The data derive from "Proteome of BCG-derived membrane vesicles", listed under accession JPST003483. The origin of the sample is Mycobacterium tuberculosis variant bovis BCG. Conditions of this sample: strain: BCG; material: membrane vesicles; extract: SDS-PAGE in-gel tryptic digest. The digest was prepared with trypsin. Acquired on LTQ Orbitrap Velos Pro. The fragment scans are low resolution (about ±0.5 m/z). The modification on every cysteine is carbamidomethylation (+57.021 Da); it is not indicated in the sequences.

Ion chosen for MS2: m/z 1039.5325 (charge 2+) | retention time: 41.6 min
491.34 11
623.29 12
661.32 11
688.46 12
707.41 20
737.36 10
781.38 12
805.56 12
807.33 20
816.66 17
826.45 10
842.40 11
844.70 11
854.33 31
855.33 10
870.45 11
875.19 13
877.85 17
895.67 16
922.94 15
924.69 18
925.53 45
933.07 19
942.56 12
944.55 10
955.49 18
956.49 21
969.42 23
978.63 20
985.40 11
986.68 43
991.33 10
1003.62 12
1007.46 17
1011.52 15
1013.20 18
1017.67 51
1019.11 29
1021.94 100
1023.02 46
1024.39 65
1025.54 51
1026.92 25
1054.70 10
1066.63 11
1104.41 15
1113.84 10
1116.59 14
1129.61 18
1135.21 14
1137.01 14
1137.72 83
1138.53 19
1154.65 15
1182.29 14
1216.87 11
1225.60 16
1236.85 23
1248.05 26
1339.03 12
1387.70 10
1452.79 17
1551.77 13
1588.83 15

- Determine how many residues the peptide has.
  Length: 20 residues.

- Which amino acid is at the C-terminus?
  The residue is arginine (R).

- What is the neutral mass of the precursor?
  2077.050 Da, obtained as 2 × (m/z − 1.00728).

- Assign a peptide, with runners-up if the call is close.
  LVAAGDVDTVIVAFTDMQGR, confident, 99%

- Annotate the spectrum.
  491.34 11 y4
623.29 12 unassigned
661.32 11 unassigned
688.46 12 unassigned
707.41 20 y6
737.36 10 unassigned
781.38 12 unassigned
805.56 12 unassigned
807.33 20 unassigned
816.66 17 unassigned
826.45 10 unassigned
842.40 11 b9
844.70 11 unassigned
854.33 31 y7
855.33 10 y7 M+1
870.45 11 unassigned
875.19 13 unassigned
877.85 17 unassigned
895.67 16 unassigned
922.94 15 unassigned
924.69 18 unassigned
925.53 45 y8
933.07 19 unassigned
942.56 12 unassigned
944.55 10 unassigned
955.49 18 unassigned
956.49 21 unassigned
969.42 23 unassigned
978.63 20 unassigned
985.40 11 unassigned
986.68 43 unassigned
991.33 10 unassigned
1003.62 12 unassigned
1007.46 17 y9-NH3
1011.52 15 unassigned
1013.20 18 unassigned
1017.67 51 unassigned
1019.11 29 unassigned
1021.94 100 unassigned
1023.02 46 unassigned
1024.39 65 y9
1025.54 51 y9 M+1
1026.92 25 unassigned
1054.70 10 b11
1066.63 11 unassigned
1104.41 15 unassigned
1113.84 10 unassigned
1116.59 14 unassigned
1129.61 18 unassigned
1135.21 14 unassigned
1137.01 14 unassigned
1137.72 83 y10
1138.53 19 y10 M+1
1154.65 15 unassigned
1182.29 14 unassigned
1216.87 11 unassigned
1225.60 16 unassigned
1236.85 23 y11
1248.05 26 unassigned
1339.03 12 unassigned
1387.70 10 unassigned
1452.79 17 y13
1551.77 13 y14
1588.83 15 unassigned

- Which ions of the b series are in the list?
  b9 and b11.